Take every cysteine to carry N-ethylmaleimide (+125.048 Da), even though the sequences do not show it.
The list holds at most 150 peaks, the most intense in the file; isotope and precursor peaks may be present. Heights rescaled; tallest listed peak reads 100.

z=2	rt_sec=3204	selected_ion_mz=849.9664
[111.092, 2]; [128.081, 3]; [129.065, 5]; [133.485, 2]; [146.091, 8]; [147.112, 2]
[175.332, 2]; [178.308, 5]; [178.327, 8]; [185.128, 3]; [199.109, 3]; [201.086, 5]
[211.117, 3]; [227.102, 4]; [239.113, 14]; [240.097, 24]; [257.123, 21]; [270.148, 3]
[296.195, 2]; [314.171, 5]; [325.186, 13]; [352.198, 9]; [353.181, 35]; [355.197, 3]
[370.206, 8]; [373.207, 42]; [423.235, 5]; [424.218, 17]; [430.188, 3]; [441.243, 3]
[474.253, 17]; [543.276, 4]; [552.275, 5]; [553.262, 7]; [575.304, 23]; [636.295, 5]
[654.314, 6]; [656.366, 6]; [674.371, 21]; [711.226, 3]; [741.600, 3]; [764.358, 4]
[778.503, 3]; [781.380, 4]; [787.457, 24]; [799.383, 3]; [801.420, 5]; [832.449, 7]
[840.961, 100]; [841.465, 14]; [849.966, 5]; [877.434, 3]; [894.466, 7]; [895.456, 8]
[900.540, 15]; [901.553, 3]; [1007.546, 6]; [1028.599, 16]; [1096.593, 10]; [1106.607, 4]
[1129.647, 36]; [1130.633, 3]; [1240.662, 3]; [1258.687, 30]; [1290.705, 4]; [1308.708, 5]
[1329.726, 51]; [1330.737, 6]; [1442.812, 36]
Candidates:
- QQIAETQIIVTTPEK, fair, 75%
- QQIAETQLLVTTPEK, speculative, 20%
Measured neutral mass: 1697.918 Da
Fragment assignments (best match): 147.112 [y1]; 185.128 [IA internal]; 199.109 [TP internal]; 201.086 [AE internal]; 227.102 [PE internal]; 239.113 [b2-H2O]; 240.097 [b2-NH3]; 257.123 [b2]; 314.171 [IAE internal]; 352.198 [b3-H2O]; 353.181 [b3-NH3]; 355.197 [y3-H2O]; 370.206 [b3]; 373.207 [y3]; 423.235 [b4-H2O]; 424.218 [b4-NH3]; 441.243 [b4]; 474.253 [y4]; 552.275 [b5-H2O]; 553.262 [b5-NH3]; 575.304 [y5]; 654.314 [b6-NH3]; 656.366 [y6-H2O]; 674.371 [y6]; 781.380 [b7-H2O]; 787.457 [y7]; 799.383 [b7]; 840.961 [p-H2O++]; 841.465 [p-H2O++ 13C]; 849.966 [p++]; 894.466 [b8-H2O]; 895.456 [b8-NH3]; 900.540 [y8]; 1007.546 [b9-H2O]; 1028.599 [y9]; 1106.607 [b10-H2O]; 1129.647 [y10]; 1240.662 [y11-H2O]; 1258.687 [y11]; 1308.708 [b12-H2O]; 1329.726 [y12]; 1330.737 [y12 13C]; 1442.812 [y13]

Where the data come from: Organisms in this study: Yarrowia lipolytica and Rhodotorula toruloides. Experimental condition: strain: IFO0880; material: cells; method: label-free data-dependent acquisition, Orbitrap Fusion Lumos. The peptides come from proteins digested with trypsin. Fragmentation type: HCD.